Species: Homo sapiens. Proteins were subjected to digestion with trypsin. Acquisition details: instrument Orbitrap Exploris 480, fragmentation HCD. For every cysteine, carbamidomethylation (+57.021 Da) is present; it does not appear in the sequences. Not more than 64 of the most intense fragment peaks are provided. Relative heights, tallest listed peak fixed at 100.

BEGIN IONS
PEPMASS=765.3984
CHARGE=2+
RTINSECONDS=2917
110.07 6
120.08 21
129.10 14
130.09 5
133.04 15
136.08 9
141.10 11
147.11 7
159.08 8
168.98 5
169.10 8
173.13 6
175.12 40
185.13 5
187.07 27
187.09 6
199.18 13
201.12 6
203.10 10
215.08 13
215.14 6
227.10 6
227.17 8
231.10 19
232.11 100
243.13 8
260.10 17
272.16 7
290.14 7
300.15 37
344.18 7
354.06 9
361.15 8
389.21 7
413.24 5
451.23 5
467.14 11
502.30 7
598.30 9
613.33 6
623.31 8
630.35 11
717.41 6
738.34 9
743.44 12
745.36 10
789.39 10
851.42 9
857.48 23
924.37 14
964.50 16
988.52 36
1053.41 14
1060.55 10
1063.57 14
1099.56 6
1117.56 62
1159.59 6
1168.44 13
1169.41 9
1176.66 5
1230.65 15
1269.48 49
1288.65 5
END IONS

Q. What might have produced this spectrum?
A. GELIEMNLQIVDR
Reliability: 0.99

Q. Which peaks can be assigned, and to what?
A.
| m/z | ion |
|---|---|
| 159.08 | a2 |
| 175.12 | y1 |
| 187.07 | b2 |
| 272.16 | a3 |
| 290.14 | y2 |
| 300.15 | b3 |
| 389.21 | y3 |
| 413.24 | b4 |
| 502.30 | y4 |
| 613.33 | y5-NH3 |
| 630.35 | y5 |
| 743.44 | y6 |
| 857.48 | y7 |
| 988.52 | y8 |
| 1099.56 | y9-H2O |
| 1117.56 | y9 |
| 1230.65 | y10 |

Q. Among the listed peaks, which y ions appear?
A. y1, y2, y3, y4, y5, y6, y7, y8, y9 and y10.

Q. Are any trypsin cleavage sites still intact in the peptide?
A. Missed cleavages: none.

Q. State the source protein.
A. Ribosome quality control complex subunit NEMF (NEMF, O60524), residues 348 to 360.

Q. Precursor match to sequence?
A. By calculation the m/z is 765.4032, which means an error of -6.3 ppm.